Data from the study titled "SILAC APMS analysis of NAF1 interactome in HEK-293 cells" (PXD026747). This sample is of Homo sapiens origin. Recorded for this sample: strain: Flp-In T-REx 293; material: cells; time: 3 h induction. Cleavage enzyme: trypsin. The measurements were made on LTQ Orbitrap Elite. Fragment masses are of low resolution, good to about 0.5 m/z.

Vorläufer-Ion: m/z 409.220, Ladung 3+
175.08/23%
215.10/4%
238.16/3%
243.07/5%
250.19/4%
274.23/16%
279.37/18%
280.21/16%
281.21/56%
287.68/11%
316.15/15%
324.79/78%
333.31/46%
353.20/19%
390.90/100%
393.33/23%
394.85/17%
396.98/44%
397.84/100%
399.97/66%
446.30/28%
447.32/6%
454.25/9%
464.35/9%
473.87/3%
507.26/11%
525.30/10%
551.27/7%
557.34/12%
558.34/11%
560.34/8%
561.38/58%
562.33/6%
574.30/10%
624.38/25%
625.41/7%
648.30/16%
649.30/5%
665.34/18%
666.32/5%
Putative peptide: GHLENNPALEK[+4.0251] - very strong, 99%
Calculated monoisotopic mass: 1224.6401 Da
Explained intensity: 28%
Cleavages seen: 5 of 10
Ion assignments: y3 393.33, y4 464.35, y5 561.38, y5^2+ 281.21, b5 551.27, b6 665.34, b6^2+ 333.31, b9^2+ 473.87, y4-H2O 446.30, y5 iso1 562.33, b6 iso1 666.32